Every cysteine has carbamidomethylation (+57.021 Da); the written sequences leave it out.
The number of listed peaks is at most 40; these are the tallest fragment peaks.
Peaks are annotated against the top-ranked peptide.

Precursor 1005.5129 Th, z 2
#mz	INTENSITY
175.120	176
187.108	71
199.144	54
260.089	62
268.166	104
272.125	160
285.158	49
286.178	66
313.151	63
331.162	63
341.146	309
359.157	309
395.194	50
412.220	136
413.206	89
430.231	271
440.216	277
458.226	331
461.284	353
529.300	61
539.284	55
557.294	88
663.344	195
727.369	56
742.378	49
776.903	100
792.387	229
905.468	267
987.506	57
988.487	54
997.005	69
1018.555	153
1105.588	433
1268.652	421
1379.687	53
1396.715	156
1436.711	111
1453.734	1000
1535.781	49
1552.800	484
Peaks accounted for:
m/z 175.12: y1 +R
m/z 461.28: y4 +GTK
m/z 663.34: y6 +SD
m/z 792.39: y7 +E
m/z 905.47: y8 +L
m/z 1018.56: y9 +L
m/z 1105.59: y10 +S
m/z 1268.65: y11 +Y
m/z 1396.72: y12 +Q
m/z 1453.73: y13 +G
m/z 727.37: y13(2+)
m/z 1552.80: y14 +V
m/z 776.90: y14(2+)
m/z 272.13: b3 +VGD
m/z 359.16: b4 +S
m/z 458.23: b5 +V
m/z 557.29: b6 +V
m/z 742.38: b8 +GQ
m/z 1379.69: y12-17
m/z 1436.71: y13-17
m/z 1535.78: y14-17
m/z 341.15: b4-18
m/z 440.22: b5-18
m/z 539.28: b6-18
m/z 331.16: a4
m/z 430.23: a5
m/z 529.30: a6
m/z 997.01: parent-17(2+)
m/z 187.11: int(SV)
m/z 199.14: int(VV)
m/z 260.09: int(GDS)
m/z 268.17: int(SVV-18)
m/z 285.16: int(VGQ)
m/z 286.18: int(SVV)
Candidate: VGDSVVGQYSLLESDGTKR (firm)
Chemical formula: C85H140N24O32; Theoretical neutral mass: 2009.0065 Da; Explained intensity: 94%; Cleavages seen: 13 of 18; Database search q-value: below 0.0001; Protein match: Putative cuticle protein (BmorCPR63, C0H6Q5); Residues the ladder does not order: V1-D3, S14-D15, G16-K18

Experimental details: Organism(s): Bombyx mori. The protein sample was treated with trypsin for digestion. Which instrument and fragmentation? Orbitrap Exploris 480 and HCD.